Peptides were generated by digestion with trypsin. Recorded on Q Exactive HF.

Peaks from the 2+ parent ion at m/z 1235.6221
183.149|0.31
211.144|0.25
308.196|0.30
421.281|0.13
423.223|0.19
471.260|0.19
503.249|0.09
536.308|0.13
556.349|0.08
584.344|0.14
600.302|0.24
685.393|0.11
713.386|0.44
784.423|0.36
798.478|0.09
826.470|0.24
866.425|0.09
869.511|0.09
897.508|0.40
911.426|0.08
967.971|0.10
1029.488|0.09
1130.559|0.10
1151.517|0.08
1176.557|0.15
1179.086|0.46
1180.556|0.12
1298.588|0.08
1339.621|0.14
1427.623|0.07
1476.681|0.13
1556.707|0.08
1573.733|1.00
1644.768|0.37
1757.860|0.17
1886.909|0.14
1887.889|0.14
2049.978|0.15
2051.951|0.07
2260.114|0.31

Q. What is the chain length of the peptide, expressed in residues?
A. The peptide is 20 residues long.

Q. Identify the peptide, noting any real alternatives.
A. {"LPPLYEIAPHYFYNSELFEK": 0.99}

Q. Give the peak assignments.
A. 423.22 [y3 +FEK]; 536.31 [y4 +L]; 866.43 [y7 +NSE]; 1029.49 [y8 +Y]; 1176.56 [y9 +F]; 1339.62 [y10 +Y]; 1476.68 [y11 +H]; 1573.73 [y12 +P]; 1644.77 [y13 +A]; 1757.86 [y14 +I]; 1886.91 [y15 +E]; 2260.11 [y18 +PLY]; 1130.56 [y18++]; 1179.09 [y19++ +P]; 211.14 [b2 +LP]; 308.20 [b3 +P]; 421.28 [b4 +L]; 584.34 [b5 +Y]; 713.39 [b6 +E]; 826.47 [b7 +I]; 897.51 [b8 +A]; 967.97 [b16++]; 1556.71 [y12-NH3]; 183.15 [a2]; 556.35 [a5]; 685.39 [a6]; 798.48 [a7]; 869.51 [a8]; 471.26 [internal PPLY]; 503.25 [internal PLYE]; 600.30 [internal PPLYE]

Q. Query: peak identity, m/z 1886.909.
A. The signal at m/z 1886.909 corresponds to y15, namely the last 15 residues (EIAPHYFYNSELFEK), charge 1+.

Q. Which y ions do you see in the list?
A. y3, y4, y7, y8, y9, y10, y11, y12, y13, y14, y15, y18 and y19.

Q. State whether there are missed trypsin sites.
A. No missed sites.